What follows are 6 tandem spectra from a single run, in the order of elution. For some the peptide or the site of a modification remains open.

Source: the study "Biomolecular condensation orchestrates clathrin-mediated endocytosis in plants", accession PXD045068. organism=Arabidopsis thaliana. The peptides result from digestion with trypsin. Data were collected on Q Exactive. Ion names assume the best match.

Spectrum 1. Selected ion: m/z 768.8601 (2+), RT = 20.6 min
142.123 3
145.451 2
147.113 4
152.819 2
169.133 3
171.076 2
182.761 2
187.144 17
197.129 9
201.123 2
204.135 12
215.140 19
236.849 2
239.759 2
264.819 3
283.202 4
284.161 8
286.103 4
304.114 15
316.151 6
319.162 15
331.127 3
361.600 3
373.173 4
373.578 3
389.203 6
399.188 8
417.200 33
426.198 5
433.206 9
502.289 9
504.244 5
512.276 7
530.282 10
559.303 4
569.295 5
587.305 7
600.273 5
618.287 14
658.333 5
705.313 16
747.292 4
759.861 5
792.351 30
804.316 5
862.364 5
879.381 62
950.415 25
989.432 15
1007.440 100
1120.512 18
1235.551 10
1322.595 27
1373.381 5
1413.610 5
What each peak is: nothing assigned
Candidate: unassigned

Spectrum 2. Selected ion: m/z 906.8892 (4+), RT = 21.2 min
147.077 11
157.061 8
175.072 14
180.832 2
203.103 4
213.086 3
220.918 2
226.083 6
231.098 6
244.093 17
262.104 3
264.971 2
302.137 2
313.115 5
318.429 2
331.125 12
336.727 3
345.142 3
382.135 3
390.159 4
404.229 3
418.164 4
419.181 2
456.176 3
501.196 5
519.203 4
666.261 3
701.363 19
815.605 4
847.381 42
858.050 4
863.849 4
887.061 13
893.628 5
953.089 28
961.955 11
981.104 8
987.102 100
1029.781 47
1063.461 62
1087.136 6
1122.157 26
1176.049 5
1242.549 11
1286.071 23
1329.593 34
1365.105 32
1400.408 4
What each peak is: nothing assigned
Candidate: not identified

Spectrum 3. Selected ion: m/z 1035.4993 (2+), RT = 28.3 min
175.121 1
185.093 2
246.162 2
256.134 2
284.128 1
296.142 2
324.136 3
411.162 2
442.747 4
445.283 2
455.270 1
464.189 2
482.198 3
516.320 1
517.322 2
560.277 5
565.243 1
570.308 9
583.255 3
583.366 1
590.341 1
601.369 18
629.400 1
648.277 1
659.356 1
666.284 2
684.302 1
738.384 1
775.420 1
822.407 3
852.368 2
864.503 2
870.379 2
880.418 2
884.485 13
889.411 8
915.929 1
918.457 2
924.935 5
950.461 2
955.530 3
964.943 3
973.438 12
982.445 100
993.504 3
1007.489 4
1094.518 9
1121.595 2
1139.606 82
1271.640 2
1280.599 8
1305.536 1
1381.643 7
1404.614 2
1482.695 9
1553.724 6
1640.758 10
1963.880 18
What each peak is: nothing assigned
Candidate: unidentified

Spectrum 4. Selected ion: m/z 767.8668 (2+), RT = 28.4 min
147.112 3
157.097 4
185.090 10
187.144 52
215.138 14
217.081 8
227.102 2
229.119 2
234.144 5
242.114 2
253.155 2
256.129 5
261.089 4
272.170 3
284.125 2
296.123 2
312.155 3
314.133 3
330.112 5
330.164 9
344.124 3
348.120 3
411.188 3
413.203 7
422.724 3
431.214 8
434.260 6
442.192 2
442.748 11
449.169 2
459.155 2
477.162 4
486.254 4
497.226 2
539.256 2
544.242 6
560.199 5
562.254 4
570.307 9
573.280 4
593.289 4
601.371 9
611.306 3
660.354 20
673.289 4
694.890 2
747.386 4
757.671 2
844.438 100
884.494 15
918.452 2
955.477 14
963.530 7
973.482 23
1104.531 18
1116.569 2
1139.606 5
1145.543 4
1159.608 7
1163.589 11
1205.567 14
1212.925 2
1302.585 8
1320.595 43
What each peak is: nothing assigned
Candidate: unassigned

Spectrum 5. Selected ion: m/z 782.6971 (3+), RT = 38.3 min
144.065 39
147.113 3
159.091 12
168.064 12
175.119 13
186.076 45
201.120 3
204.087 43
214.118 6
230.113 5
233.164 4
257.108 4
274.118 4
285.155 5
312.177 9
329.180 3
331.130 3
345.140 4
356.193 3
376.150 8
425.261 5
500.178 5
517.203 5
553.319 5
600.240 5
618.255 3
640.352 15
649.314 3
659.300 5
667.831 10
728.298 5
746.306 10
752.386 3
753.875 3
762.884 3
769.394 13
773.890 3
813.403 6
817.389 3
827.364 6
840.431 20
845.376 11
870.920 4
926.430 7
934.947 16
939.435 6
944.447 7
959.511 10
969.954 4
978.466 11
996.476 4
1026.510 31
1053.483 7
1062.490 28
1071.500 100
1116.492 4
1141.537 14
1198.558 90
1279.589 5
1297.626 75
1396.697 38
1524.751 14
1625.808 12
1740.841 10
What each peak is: nothing assigned
Candidate: none found

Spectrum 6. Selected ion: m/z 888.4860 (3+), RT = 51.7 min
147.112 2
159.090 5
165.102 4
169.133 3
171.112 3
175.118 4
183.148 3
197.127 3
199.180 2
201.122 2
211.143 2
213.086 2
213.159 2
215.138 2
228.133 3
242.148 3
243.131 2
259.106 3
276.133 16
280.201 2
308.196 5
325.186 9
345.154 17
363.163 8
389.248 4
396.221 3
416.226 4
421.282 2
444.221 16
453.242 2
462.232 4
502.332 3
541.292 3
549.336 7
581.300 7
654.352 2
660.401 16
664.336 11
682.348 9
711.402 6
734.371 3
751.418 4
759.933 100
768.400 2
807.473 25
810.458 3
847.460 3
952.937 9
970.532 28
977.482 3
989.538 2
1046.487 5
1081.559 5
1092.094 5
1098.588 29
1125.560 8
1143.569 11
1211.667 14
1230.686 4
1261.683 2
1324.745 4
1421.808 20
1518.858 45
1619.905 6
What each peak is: nothing assigned
Candidate: no reliable match
Some peaks fit a peptide that may have been co-isolated: FQSVPVQAGQTPPLLQYFGTLLTR, 3+, precursor 887.82. Ions: y1 175.118, b2 276.133, b3 363.163, y3 389.248, b4 462.232, y4 502.332, y6 660.401, y7 807.473, y8 970.532, y9 1098.588, y12 1421.808, y13 1518.858